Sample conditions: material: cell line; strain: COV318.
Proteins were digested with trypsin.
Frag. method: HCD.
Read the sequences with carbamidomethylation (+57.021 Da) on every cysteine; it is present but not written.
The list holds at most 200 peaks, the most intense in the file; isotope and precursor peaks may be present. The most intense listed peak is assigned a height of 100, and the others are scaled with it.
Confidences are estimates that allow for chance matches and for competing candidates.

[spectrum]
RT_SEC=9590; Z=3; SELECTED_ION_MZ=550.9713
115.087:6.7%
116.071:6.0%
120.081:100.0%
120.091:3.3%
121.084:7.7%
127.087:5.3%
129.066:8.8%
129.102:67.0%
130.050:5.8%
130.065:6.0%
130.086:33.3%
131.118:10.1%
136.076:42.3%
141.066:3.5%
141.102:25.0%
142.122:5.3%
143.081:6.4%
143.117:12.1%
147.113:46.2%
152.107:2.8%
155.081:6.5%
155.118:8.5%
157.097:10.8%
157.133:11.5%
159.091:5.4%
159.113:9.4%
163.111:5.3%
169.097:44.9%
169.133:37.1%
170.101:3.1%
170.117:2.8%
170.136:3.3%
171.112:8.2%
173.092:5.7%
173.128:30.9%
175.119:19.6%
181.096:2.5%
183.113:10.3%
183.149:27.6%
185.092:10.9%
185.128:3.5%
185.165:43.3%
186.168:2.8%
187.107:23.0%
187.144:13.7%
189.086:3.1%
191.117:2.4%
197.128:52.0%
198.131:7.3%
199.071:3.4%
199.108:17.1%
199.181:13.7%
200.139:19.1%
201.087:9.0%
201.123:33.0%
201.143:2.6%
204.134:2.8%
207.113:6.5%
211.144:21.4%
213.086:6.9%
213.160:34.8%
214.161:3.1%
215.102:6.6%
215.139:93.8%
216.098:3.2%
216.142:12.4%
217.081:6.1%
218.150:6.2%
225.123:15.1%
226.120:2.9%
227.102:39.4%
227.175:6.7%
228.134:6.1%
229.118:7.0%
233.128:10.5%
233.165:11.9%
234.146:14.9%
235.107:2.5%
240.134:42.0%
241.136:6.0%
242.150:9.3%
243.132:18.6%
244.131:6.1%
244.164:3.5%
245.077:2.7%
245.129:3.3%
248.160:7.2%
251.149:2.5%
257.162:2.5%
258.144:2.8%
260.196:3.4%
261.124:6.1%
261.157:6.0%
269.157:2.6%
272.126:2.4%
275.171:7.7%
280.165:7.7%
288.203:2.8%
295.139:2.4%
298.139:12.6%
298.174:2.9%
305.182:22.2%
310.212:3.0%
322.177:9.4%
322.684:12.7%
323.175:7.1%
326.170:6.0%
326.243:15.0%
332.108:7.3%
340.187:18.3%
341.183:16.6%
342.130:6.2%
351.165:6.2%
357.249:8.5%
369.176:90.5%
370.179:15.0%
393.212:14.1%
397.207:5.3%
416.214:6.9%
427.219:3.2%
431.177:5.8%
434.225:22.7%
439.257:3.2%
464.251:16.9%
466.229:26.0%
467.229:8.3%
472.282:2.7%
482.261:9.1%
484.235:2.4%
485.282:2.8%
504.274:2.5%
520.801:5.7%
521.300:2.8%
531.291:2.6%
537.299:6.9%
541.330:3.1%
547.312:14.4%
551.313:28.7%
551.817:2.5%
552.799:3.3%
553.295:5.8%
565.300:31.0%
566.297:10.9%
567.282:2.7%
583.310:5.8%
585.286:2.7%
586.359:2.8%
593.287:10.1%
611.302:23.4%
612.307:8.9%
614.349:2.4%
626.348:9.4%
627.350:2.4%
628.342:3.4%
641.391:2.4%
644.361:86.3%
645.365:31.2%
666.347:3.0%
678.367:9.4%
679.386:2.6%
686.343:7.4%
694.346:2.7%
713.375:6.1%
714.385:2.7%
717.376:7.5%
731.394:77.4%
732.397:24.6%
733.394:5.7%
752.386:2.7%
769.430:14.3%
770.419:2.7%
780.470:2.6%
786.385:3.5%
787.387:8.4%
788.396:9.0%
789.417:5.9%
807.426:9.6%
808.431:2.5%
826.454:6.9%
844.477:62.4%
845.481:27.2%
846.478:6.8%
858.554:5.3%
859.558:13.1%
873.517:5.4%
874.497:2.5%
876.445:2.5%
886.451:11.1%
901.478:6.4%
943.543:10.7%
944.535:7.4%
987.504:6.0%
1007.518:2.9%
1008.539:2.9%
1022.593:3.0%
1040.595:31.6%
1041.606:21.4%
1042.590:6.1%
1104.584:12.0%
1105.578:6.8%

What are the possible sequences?
ELPAAEPVLSPLEGTK (confidence 0.99)

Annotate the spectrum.
116.071: y2-NH3 2+ | 129.102: y1-H2O | 130.086: y1-NH3 | 147.113: y1 | 215.139: a2 | 216.142: a2 M+1 | 225.123: b2-H2O | 240.134: int(PAA) | 241.136: int(PAA) M+1 | 243.132: b2 | 248.160: y2 | 272.126: int(AAE) | 280.165: int(LSP-H2O) | 298.139: int(AEP) | 298.174: int(LSP) | 305.182: y3 | 310.212: int(PVL) | 322.177: b3-H2O | 322.684: y6 2+ | 326.170: int(EPV) | 340.187: b3 | 369.176: int(PAAE) | 370.179: int(PAAE) M+1 | 393.212: b4-H2O | 397.207: int(AEPV) | 416.214: y4-H2O | 427.219: int(SPLE) | 434.225: y4 | 439.257: int(EPVL) | 464.251: b5-H2O | 466.229: int(PAAEP) | 467.229: int(PAAEP) M+1 | 482.261: b5 | 520.801: y10 2+ | 521.300: y10 2+ M+1 | 547.312: y5 | 565.300: int(PAAEPV) | 583.310: a6 | 593.287: b6-H2O | 611.302: b6 | 612.307: b6 M+1 | 626.348: y6-H2O | 627.350: y6-H2O M+1 | 644.361: y6 | 645.365: y6 M+1 | 713.375: y7-H2O | 714.385: y7-H2O M+1 | 731.394: y7 | 732.397: y7 M+1 | 733.394: y7 M+2 | 789.417: b8-H2O | 807.426: b8 | 808.431: b8 M+1 | 844.477: y8 | 845.481: y8 M+1 | 846.478: y8 M+2 | 943.543: y9 | 1022.593: y10-H2O | 1040.595: y10 | 1041.606: y10 M+1 | 1104.584: b11 | 1105.578: b11 M+1